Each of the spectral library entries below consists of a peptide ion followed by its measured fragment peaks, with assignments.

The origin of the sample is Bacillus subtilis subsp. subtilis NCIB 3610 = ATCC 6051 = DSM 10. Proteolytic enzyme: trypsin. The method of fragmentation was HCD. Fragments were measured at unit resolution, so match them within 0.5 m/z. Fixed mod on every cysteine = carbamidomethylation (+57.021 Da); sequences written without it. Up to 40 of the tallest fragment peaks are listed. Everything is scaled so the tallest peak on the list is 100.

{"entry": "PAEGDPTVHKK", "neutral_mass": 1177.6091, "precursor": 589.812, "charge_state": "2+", "mz": [201.03,257.14,258.10,266.15,270.16,275.27,276.26,288.18,289.17,298.14,355.28,373.11,412.20,413.22,435.20,470.18,471.24,496.93,505.95,511.22,516.89,526.01,541.37,563.20,572.20,580.94,691.31,709.35,710.41,736.22,824.46,864.40,881.39,882.54,904.39,992.41,1010.45,1011.54,1081.55,1082.59], "intensity": [6,6,6,28,6,17,6,14,13,28,18,8,33,5,12,62,8,8,9,7,14,8,16,23,23,21,5,100,23,6,7,9,26,10,9,6,30,14,29,13], "ion": ["","y(2)-18","y(2)-17","","a(3)","y(2)","","","","b(3)","b(4) or y(6)^2+","","y(3)","y(3) M+1","","b(5)","b(5) M+1","y(9)-18^2+","y(9)^2+","y(4)","b(10)^2+","","y(10)^2+","","","precursor-18^2+","y(6)-18","y(6)","y(6) M+1","","y(7)","y(8)-17","y(8)","y(8) M+1","b(9)","y(9)-18","y(9)","y(9) M+1","y(10)","y(10) M+1"]}
Probability correct: 99%